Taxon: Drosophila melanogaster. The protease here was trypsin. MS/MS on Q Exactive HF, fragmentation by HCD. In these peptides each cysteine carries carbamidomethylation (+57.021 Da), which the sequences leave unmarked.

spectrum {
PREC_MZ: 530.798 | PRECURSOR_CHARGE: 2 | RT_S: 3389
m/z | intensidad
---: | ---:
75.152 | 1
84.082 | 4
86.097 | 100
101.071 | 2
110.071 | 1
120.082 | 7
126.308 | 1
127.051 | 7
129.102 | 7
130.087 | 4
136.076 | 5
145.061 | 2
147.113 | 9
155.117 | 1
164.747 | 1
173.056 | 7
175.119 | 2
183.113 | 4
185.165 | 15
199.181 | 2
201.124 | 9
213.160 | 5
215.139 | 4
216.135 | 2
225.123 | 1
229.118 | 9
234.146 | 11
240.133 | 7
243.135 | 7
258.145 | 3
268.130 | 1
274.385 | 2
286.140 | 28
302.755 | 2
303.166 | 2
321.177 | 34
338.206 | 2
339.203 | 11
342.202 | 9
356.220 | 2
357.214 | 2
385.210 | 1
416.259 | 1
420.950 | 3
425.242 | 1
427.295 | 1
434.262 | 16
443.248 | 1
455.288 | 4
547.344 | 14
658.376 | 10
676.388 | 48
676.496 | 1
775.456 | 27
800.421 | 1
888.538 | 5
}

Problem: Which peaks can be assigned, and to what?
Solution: 147.113 (y1+ +K), 234.146 (y2+ +S), 321.177 (y3+ +S), 434.262 (y4+ +I), 547.344 (y5+ +L), 676.388 (y6+ +E), 775.456 (y7+ +V), 888.538 (y8+ +L), 173.056 (b2+ +GD), 286.140 (b3+ +L), 385.210 (b4+ +V), 129.102 (y1-H2O+), 130.087 (y1-NH3+), 216.135 (y2-H2O+), 303.166 (y3-H2O+), 658.376 (y6-H2O+), 268.130 (b3-H2O+), 145.061 (a2+), 258.145 (a3+), 357.214 (a4+), 183.113 (internal-IS-H2O), 185.165 (internal-LV-CO), 201.124 (internal-IS), 213.160 (internal-LV), 215.139 (internal-EL-CO), 225.123 (internal-EL-H2O), 229.118 (internal-DL), 243.135 (internal-EL), 338.206 (internal-ELI-H2O), 342.202 (internal-LVE), 356.220 (internal-ELI), 443.248 (internal-ELIS), 455.288 (internal-LVEL), 84.082 (imm. K-NH3), 86.097 (imm. L/I)

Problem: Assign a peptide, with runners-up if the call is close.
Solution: GDLVELISSK
Confidence: near certain

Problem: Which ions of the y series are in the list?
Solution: y1, y2, y3, y4, y5, y6, y7 and y8.